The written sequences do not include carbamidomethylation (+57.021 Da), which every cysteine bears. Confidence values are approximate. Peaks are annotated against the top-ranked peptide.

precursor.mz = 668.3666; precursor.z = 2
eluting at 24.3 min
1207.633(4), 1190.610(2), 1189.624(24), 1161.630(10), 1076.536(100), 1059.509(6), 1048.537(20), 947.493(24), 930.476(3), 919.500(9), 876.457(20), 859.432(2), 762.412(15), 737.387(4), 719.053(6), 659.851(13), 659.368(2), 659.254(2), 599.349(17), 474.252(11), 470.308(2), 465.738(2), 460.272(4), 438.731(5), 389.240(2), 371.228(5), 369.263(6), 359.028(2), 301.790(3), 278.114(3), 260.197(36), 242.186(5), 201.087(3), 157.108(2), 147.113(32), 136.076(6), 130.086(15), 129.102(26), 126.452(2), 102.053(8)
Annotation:
129.10 y1-H2O+
130.09 y1-NH3+
136.08 Imm-Y
147.11 y1+
201.09 internal AE
242.19 y2-H2O+
260.20 y2+
278.11 internal YN
369.26 b3+
371.23 y3-H2O+
389.24 y3+
438.73 b7++
460.27 y4+
465.74 b8-NH3++
470.31 b4+
474.25 b8++
599.35 b5+
659.37 precursor-H2O++
659.85 precursor-NH3++
737.39 y6+
762.41 b6+
859.43 b7-NH3+
876.46 b7+
919.50 a8+
930.48 b8-NH3+
947.49 b8+
1048.54 y9-H2O+
1059.51 b9-NH3+
1076.54 b9+
1161.63 a10+
1189.62 b10+
Candidates, best first: {"RLVTEYNAELK": 0.99}
Chemical formula: C59H98N16O19; Calculated mass: 1334.7194 Da; Precursor mass error: -0.6 ppm; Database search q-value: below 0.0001; Protein's organism: Sordaria macrospora; Residues whose order the peaks leave open: R1-V3

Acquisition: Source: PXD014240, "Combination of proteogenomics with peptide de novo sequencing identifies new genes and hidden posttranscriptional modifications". The biological material was derived from Sordaria macrospora. Sample conditions: strain: R19027 (wild type); genotype: wild type; genome: PRJNA391581; material: mycelium; time: 7 days; medium: BMM liquid medium; method: trypsin digestion, pH 8. Enzyme used for proteolysis: trypsin.